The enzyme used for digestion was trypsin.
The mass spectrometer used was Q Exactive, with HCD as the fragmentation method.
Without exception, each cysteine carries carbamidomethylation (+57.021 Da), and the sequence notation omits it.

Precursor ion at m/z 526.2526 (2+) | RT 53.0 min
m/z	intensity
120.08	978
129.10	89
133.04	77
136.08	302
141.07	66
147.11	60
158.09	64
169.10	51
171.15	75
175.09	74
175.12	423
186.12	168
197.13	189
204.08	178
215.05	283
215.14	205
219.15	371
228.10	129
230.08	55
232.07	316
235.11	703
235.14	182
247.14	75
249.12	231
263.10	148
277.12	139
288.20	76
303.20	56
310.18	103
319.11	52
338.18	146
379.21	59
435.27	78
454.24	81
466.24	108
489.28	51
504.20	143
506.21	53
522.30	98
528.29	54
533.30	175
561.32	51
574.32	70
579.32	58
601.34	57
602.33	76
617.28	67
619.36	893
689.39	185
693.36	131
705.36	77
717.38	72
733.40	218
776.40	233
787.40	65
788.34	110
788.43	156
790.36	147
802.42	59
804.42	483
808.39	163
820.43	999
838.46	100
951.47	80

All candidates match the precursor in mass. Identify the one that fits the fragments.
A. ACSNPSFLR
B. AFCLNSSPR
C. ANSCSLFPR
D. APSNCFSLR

Best fit: A

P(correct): 99%
What each peak is: 120.08 (imm(F)); 133.04 (imm(C(cam))); 158.09 (y1-NH3); 175.12 (y1); 204.08 (a2); 232.07 (b2); 235.11 (internal SF); 288.20 (y2); 310.18 (y5++); 319.11 (b3); 435.27 (y3); 522.30 (y4); 601.34 (y5-H2O); 602.33 (y5-NH3); 619.36 (y5); 733.40 (y6); 802.42 (y7-H2O); 820.43 (y7)